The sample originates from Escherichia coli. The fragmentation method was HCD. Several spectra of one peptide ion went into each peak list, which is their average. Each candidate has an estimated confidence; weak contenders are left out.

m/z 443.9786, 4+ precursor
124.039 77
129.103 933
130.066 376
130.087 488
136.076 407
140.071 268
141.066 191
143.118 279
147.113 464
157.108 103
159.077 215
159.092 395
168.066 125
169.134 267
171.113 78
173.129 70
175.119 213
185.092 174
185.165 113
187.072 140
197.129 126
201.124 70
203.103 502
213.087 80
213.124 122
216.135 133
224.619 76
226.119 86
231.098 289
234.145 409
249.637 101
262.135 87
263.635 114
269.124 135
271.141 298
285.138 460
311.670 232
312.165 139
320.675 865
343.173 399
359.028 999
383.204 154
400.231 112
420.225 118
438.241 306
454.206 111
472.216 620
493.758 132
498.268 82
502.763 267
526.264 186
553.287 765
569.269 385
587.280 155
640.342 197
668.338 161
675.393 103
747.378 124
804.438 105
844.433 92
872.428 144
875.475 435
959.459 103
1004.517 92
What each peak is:
m/z 147.11: y1 +K
m/z 234.15: y2 +S
m/z 420.23: y3 +W
m/z 675.39: y5 +RV
m/z 804.44: y6 +E
m/z 875.48: y7 +A
m/z 438.24: y7^2
m/z 1004.52: y8 +E
m/z 502.76: y8^2
m/z 553.29: y9^2 +T
m/z 187.07: b2 +GE
m/z 343.17: b3 +R
m/z 472.22: b4 +E
m/z 569.27: b5 +P
m/z 285.14: b5^2
m/z 668.34: b6 +V
m/z 129.10: y1-H2O
m/z 130.09: y1-NH3
m/z 216.14: y2-H2O
m/z 493.76: y8-H2O^2
m/z 454.21: b4-H2O
m/z 159.08: a2
m/z 640.34: a6
m/z 169.13: int(PV-CO)
m/z 173.13: int(VT-CO)
m/z 197.13: int(PV)
m/z 201.12: int(VT)
m/z 203.10: int(TE-CO)
m/z 213.09: int(TE-H2O)
m/z 231.10: int(TE)
m/z 383.20: int(REP)
m/z 159.09: W immonium
Putative peptide: GEREPVTEAERVWSK
Assignment confidence: 0.99
Runners-up: none
Calculated monoisotopic mass: 1771.8853 Da
Explained intensity: 59%
From protein: Macrodomain Ori protein (maoP, P0ADN2)
Species: Escherichia coli
Stretches of unproven order: G1-E2, R11-V12